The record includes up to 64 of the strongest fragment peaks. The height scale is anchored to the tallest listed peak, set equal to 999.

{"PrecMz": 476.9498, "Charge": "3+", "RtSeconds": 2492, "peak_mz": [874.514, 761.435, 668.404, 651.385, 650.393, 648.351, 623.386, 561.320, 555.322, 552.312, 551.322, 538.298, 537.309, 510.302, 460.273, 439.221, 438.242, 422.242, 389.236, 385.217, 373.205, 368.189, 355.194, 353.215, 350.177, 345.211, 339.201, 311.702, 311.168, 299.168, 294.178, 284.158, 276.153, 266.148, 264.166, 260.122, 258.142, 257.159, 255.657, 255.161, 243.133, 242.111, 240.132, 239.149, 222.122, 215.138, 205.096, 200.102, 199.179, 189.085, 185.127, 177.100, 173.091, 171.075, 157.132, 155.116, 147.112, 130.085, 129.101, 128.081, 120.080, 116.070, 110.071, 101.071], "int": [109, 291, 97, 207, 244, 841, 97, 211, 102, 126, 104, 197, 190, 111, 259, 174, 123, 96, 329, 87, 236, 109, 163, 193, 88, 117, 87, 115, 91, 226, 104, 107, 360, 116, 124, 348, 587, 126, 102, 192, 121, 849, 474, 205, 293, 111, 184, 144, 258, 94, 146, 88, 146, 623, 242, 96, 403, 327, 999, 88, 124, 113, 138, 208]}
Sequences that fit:
1) QKQAVLISTALEK | 0.99
Molecular formula: C63H113N17O20
Calculated monoisotopic mass: 1427.8348 Da
Mass error: -5.0 ppm
Bonds covered: 10 of 12
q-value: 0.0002
Protein: BldKB, putative ABC transport system lipoprotein (bldKB, Q93IU2)
Species: Streptomyces coelicolor
Observed mass: 1427.828 Da
Residues the ladder does not order: Q1-K2, A4-V5
Fragment matches: a1 101.071, b2-H2O²⁺ 120.080, y1-H2O 129.101, y1-NH3 130.085, y1 147.112, AL-CO internal 157.132, ST-H2O internal 171.075, TA internal 173.091, AL internal 185.127, ST internal 189.085, QA internal 200.102, LE-CO internal 215.138, b2-H2O 239.149, b2-NH3 240.132, STA-H2O internal 242.111, LE internal 243.133, b2 257.159, y2-H2O 258.142, STA internal 260.122, y2 276.153, QAV internal 299.168, b3-NH3 368.189, ISTA internal 373.205, b3 385.217, y3 389.236, b4-H2O 438.242, y4 460.273, b5-H2O 537.309, b5-NH3 538.298, b5 555.322, y5 561.320, y6 648.351, b6-H2O 650.393, b6 668.404, y7 761.435, y8 874.514

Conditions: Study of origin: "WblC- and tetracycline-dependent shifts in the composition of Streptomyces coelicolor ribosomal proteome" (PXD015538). Material from Streptomyces coelicolor A3(2) was analysed. Experimental condition: strain: A3(2); material: 70S ribosome fraction; genotype: wild type; treatment: untreated. Proteins were digested with trypsin. The instrument in this experiment was Q Exactive; ions were fragmented by HCD.